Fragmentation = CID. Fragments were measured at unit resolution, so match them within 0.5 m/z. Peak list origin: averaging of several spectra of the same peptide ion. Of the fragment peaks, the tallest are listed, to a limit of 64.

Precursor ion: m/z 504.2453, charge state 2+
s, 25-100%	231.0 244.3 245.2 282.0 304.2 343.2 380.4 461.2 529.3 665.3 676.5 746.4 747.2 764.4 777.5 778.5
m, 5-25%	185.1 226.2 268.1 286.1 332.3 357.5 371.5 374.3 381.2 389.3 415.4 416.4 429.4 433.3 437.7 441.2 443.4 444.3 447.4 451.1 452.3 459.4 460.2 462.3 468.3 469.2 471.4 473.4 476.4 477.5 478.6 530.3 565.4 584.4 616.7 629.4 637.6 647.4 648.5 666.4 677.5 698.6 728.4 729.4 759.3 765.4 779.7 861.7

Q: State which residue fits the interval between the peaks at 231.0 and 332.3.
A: Observed 101.3, residue mass 101.0, matched to threonine (T).

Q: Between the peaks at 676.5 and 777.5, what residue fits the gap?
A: The observed gap, 101.0, agrees with the residue mass of threonine (T), 101.0.

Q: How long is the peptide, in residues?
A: Number of residues: 8.

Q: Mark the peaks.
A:
m/z 244.3: y2
m/z 343.2: y3
m/z 529.3: y4
m/z 676.5: y5
m/z 777.5: y6
m/z 389.3: y6^2+
m/z 231.0: b2
m/z 332.3: b3
m/z 665.3: b5
m/z 764.4: b6
m/z 226.2: y2-H2O
m/z 461.2: b4-H2O
m/z 647.4: b5-H2O
m/z 746.4: b6-H2O
m/z 304.2: a3
m/z 462.3: b4-H2O M+1
m/z 530.3: y4 M+1
m/z 648.5: b5-H2O M+1
m/z 666.4: b5 M+1
m/z 677.5: y5 M+1
m/z 765.4: b6 M+1
m/z 778.5: y6 M+1

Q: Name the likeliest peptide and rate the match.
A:
1) DDTFWVPK (confidence 99%)